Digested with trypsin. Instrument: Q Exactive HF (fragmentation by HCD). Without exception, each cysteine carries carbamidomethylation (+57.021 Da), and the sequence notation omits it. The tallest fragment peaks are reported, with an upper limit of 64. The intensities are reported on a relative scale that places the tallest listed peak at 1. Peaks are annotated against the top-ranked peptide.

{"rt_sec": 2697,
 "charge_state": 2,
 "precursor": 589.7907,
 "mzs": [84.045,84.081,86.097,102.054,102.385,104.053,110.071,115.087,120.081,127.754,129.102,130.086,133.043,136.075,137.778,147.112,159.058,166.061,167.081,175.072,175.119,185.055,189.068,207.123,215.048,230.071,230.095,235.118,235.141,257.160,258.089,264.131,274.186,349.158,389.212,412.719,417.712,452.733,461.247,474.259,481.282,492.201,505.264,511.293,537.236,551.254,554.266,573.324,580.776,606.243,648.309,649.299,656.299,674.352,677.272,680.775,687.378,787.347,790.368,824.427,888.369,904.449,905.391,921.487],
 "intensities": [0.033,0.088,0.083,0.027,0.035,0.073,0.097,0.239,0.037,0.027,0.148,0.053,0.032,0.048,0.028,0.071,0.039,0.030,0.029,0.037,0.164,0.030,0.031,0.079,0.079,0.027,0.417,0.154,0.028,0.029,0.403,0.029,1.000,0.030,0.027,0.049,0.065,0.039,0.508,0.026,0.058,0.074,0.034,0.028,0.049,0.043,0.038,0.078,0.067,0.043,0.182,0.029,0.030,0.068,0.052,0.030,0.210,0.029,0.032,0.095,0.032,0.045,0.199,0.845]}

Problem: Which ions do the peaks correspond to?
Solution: y1 (175.119), y2 (274.186), y3 (389.212), y6 (687.378), y7 (824.427), y7++ (412.719), y8 (921.487), y8++ (461.247), b2 (258.089), b4 (492.201), b5 (606.243), b7 (790.368), b8 (905.391), y2-NH3 (257.160), y8-NH3++ (452.733), b8-NH3 (888.369), a2 (230.095), internal-PH-CO (207.123), internal-PH (235.118), internal-PHN (349.158), internal-PHNAID (648.309), imm L/I (86.097), imm H (110.071), imm C(cam) (133.043)

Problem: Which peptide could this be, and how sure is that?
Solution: [Delta:H(2)C(2)]-ACPHNAIDVR [fairly high]

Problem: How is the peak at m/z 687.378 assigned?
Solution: The ion observed at m/z 687.378 is y6. It represents the last 6 residues (NAIDVR), charge 1+.